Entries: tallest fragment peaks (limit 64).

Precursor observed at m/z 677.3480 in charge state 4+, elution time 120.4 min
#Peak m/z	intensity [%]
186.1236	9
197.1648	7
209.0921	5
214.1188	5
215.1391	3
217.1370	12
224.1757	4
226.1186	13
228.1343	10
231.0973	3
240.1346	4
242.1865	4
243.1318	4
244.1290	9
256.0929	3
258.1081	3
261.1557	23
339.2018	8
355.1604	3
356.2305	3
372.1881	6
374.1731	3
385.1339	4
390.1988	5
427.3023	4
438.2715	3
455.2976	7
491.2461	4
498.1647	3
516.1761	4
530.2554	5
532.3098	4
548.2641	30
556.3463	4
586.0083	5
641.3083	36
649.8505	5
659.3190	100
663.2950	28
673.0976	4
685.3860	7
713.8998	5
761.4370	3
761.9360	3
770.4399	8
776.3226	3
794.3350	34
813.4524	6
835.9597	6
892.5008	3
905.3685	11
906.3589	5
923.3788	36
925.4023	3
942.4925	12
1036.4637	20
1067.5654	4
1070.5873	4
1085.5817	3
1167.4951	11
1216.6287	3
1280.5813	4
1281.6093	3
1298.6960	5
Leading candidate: KLNVTEQEKIDKLMIEMDGTENK
Probability correct: 99%
Molecular formula: C114H196N30O41S2; Calculated monoisotopic mass: 2705.3616 Da; Protein: Alpha-enolase (ENO1, P06733); Residues: 81-103; Organism: Homo sapiens; Precursor neutral mass: 2705.363 Da; Stretches of unproven order: K1-L2, I10-D11, N22-K23
Ions assigned: 923.38 is y8, 794.34 is y7, 548.26 is y5, 663.30 is y6, 261.16 is y2, 1036.46 is y9, 942.49 is b8, 1167.50 is y10, 905.37 is y8-H2O, 228.13 is internal LN, 186.12 is internal NV-CO, 244.13 is y2-NH3, 770.44 is b13^2, 339.20 is b3-NH3, 685.39 is b6, 455.30 is b4, 813.45 is b7, 835.96 is b14^2, 372.19 is y3-H2O, 390.20 is y3, 649.85 is b11^2, 214.12 is internal NV, 713.90 is b12^2, 1298.70 is b11, 530.26 is y5-H2O, 906.36 is y8-NH3, 243.13 is internal IE, 242.19 is b2, 427.30 is a4, 673.10 is p-NH3^4, 224.18 is b2-H2O, 491.25 is y4, 1280.58 is y11, 1070.59 is b9, 556.35 is b5, 761.94 is b13-NH3^2, 438.27 is b4-NH3, 215.14 is internal IE-CO, 761.44 is b13-H2O^2, 892.50 is b15^2, 356.23 is b3, 374.17 is internal MIE, 231.10 is internal TE, 776.32 is y7-H2O, 258.11 is internal EQ

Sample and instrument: Source species: Homo sapiens. Sample conditions: material: colon mucosa biopsy (sigmoid); clinical group: ulcerative colitis (non-inflamed tissue); method: nanoLC C18, Q Exactive Plus, positive DDA, label-free. The peptides come from proteins digested with trypsin. Method used for fragmentation: HCD.